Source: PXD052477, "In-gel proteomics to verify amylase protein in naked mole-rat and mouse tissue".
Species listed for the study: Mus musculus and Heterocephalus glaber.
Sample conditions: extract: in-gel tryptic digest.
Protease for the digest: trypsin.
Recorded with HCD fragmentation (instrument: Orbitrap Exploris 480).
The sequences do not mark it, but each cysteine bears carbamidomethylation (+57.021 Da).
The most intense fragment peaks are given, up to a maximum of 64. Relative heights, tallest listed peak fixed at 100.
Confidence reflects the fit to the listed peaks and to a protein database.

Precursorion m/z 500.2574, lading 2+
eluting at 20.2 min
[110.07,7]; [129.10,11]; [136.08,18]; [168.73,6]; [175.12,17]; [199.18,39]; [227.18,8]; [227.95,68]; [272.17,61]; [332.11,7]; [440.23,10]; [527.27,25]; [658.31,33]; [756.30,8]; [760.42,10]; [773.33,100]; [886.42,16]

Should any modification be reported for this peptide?
No, there is none to report.

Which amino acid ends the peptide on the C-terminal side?
That is arginine (R).

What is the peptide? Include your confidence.
LIDMSQHR (99%)

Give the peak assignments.
175.12 -> y1, 440.23 -> y3, 527.27 -> y4, 658.31 -> y5, 773.33 -> y6, 886.42 -> y7, 227.18 -> b2, 756.30 -> y6-17, 199.18 -> a2, 110.07 -> immonium H